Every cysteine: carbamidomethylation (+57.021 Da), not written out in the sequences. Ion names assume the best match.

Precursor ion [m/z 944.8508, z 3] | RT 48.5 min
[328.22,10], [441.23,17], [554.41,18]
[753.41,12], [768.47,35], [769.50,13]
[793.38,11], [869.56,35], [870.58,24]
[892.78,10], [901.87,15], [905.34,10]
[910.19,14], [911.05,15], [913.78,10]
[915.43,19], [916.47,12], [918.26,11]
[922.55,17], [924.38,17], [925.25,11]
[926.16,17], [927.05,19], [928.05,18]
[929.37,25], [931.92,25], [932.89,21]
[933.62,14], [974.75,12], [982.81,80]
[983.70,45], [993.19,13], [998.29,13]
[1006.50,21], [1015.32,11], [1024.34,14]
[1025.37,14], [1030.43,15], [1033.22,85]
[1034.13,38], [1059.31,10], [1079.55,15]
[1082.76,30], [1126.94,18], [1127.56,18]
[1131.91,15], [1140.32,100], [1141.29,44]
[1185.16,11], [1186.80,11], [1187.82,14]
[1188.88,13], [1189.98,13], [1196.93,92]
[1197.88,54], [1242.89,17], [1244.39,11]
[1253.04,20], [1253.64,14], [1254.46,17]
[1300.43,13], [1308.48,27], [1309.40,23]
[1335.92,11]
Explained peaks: b3 = 328.22, b4 = 441.23, b5 = 554.41, b7 = 768.47, b7 iso1 = 769.50, y7 = 793.38, b8 = 869.56, b8 iso1 = 870.58, y19^2 = 982.81, y10 = 1006.50, y20^2 = 1033.22, b10 = 1079.55, y21^2 = 1082.76, y22^2 = 1140.32, y23^2 = 1196.93, b24-H2O^2 = 1242.89, y24^2 = 1253.64, b25^2 = 1308.48
Best candidate: DVLLLDVTPLSLGIETM(ox)GGVM(ox)TTLIAK
Chance of being right: 0.99
Mods: oxidation on M17 and oxidation on M21
Formula: C125H218N28O41S2
Mass error: +1.1 ppm
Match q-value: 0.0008

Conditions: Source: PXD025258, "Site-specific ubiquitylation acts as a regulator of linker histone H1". The study makes linker histone H1.2 carrying ubiquitin at defined lysines (K17, K64, K206) by click chemistry. It maps the ubiquitin-dependent interactome in HEK 293T lysate by affinity purification-MS and checks the products by intact-mass and peptide MS. The one deposited run is an intact-mass measurement on a micrOTOF II. Recorded for this sample: method: intact protein mass, micrOTOF II ESI-TOF. Digestion enzyme: trypsin. Fragmented by CID. Fragment masses are of low resolution, good to about 0.5 m/z.